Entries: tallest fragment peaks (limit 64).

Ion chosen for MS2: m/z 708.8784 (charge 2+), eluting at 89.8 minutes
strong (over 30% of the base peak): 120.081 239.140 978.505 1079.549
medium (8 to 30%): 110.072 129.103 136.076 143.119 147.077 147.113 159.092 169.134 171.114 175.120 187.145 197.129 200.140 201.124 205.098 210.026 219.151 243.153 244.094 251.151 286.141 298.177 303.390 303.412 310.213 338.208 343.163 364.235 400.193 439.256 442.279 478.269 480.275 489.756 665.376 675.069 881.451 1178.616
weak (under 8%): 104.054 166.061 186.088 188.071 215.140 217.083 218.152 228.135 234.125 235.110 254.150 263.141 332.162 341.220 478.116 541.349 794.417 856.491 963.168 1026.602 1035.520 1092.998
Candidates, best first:
1. [+27.9949]-IPVTPSESFQKR - 80%
2. another sequence or form - 20%
Fragment matches:
175.12  y1
665.38  y5
794.42  y6
881.45  y7
978.51  y8
489.76  y8++
1079.55  y9
1178.62  y10
239.14  b2
338.21  b3
439.26  b4
310.21  a3
286.14  internal TPS
298.18  internal PVT
120.08  imm F

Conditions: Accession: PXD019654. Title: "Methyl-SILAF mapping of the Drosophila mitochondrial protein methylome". The sample was sourced from Drosophila melanogaster. Proteins were proteolysed with trypsin. The fragments were produced by HCD.